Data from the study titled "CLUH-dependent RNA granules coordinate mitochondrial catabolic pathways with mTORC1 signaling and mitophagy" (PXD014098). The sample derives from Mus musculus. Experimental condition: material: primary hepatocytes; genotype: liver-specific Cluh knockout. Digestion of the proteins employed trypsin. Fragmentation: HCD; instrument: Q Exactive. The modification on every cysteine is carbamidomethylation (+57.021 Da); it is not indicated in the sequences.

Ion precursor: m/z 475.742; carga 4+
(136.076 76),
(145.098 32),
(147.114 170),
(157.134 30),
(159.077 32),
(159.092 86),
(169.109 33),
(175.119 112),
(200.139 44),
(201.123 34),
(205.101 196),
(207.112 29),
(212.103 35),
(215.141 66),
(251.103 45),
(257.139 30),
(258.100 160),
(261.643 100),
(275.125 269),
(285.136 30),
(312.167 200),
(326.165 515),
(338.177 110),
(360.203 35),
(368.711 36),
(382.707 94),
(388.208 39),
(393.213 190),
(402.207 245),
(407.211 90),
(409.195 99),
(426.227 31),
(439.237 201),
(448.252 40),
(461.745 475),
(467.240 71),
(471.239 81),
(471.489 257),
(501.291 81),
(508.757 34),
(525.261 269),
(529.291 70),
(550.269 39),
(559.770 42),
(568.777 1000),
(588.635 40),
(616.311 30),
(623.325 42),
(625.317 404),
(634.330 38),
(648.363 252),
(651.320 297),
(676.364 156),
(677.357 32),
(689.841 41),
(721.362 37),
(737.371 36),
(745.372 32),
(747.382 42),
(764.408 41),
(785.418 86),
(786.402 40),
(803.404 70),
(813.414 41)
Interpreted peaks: y1 at 175.12 | y4 at 448.25 | y5 at 634.33 | y6 at 721.36 | y7 2+ at 439.24 | y9 2+ at 525.26 | y10 2+ at 568.78 | y11 2+ at 625.32 | y12 2+ at 689.84 | b3 at 409.20 | b3 2+ at 205.10 | b4 2+ at 261.64 | b5 at 651.32 | b5 2+ at 326.17 | b6 at 764.41 | b6 2+ at 382.71 | b7 2+ at 426.23 | y10-H2O 2+ at 559.77 | y13-H2O 2+ at 737.37 | b6-NH3 at 747.38 | a5 at 623.33 | p-H2O 4+ at 471.24 | p-NH3 4+ at 471.49 | int. LS at 201.12 | W immonium at 159.09
Possible sequences:
  HRDLELSGDRSWSVSR, 99%
Molecular formula: C79H126N28O27
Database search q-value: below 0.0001
From protein: Homocysteine-responsive endoplasmic reticulum-resident ubiquitin-like domain member 1 protein (Herpud1, Q9JJK5)
Organism: Mus musculus
Measured neutral mass: 1898.939 Da
Order not fixed by the main ion series: H1-D3, G8-D9, S13-S15